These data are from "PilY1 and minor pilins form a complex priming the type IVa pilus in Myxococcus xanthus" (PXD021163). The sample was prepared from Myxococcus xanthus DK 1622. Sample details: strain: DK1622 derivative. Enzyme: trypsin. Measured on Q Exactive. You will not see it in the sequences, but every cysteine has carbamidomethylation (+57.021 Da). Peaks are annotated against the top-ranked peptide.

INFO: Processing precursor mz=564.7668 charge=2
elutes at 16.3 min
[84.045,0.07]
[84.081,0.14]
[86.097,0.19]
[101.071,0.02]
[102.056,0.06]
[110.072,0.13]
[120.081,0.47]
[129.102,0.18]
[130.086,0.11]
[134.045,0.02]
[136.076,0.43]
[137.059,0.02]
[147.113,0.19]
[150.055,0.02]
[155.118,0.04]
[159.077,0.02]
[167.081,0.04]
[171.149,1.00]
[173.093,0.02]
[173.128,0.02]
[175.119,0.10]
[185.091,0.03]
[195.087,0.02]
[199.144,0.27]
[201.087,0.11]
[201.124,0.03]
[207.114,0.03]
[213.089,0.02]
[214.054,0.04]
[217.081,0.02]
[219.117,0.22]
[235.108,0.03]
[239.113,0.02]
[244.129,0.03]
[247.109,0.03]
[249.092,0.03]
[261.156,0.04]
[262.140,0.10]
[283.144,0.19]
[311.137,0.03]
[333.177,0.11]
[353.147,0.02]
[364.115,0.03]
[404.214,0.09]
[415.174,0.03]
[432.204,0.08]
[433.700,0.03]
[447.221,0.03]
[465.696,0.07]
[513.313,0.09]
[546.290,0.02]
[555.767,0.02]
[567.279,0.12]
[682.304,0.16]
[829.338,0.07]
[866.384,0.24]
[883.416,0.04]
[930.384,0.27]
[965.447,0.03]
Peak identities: 84.08 Imm-K-NH3; 129.10 y1-H2O; 130.09 y1-NH3; 136.08 Imm-Y; 147.11 y1; 171.15 a2; 173.13 int VT-CO; 199.14 b2; 201.12 int VT; 207.11 int YA-CO; 235.11 int YA; 244.13 y2-H2O; 249.09 int TM(+15.99); 262.14 y2; 333.18 y3; 364.12 int TM(+15.99)D; 404.21 y4; 415.17 y7^2+; 433.70 y8-CH4SO^2+; 465.70 y8^2+; 567.28 y5; 682.30 y6; 829.34 y7; 866.38 y8-CH4SO; 930.38 y8
Best hit: VVTM(+15.99)DYAADK, 99%
Theoretical neutral mass: 1127.5169 Da
Error: +1.9 ppm
Intensity explained: 62%
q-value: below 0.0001